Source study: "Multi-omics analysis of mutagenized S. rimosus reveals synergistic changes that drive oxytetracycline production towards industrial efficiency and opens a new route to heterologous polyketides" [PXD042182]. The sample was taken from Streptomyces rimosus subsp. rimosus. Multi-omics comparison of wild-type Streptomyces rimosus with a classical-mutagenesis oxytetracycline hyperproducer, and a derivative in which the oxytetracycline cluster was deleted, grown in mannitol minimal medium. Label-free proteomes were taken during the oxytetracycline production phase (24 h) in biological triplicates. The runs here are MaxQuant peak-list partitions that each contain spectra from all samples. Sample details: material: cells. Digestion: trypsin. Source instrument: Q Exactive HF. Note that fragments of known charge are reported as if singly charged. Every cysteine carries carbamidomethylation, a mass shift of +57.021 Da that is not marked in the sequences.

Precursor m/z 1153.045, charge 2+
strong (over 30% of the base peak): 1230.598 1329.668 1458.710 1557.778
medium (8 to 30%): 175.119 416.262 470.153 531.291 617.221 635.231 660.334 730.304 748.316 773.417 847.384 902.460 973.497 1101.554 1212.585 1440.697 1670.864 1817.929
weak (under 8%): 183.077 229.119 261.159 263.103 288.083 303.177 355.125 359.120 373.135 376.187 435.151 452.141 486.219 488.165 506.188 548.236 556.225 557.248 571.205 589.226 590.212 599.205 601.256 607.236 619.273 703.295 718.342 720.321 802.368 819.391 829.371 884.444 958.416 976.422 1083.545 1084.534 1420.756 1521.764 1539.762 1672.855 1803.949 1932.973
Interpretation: EAGDDFLVEVEQAELEDLQR
Match confidence: very high, 99%
Modifications: none; Molecular formula: C98H153N25O39; Cleavages seen: 16 of 19; Source protein: Uncharacterized protein (SRIMR7_09925, A0ABY3YWM9); Protein positions: 24-43; Organism: Streptomyces rimosus; Observed mass: 2304.075 Da; Stretches of unproven order: E1-D4
Marked peaks: {"175.12": "y1", "303.18": "y2", "416.26": "y3", "531.29": "y4", "660.33": "y5", "773.42": "y6", "902.46": "y7", "973.50": "y8", "1101.55": "y9", "1230.60": "y10", "1329.67": "y11", "1458.71": "y12", "1557.78": "y13", "1670.86": "y14", "1817.93": "y15", "1932.97": "y16", "373.14": "b4", "488.17": "b5", "635.23": "b6", "748.32": "b7", "847.38": "b8", "976.42": "b9", "884.44": "y7-H2O", "1083.55": "y9-H2O", "1084.53": "y9-NH3", "1212.59": "y10-H2O", "1440.70": "y12-H2O", "1539.76": "y13-H2O", "183.08": "b2-H2O", "355.13": "b4-H2O", "470.15": "b5-H2O", "617.22": "b6-H2O", "730.30": "b7-H2O", "829.37": "b8-H2O", "958.42": "b9-H2O", "607.24": "a6", "720.32": "a7", "819.39": "a8", "229.12": "int VE", "261.16": "int FL", "263.10": "int DF", "288.08": "int GDD", "359.12": "int AGDD", "376.19": "int DFL", "435.15": "int GDDF", "486.22": "int EVEQ"}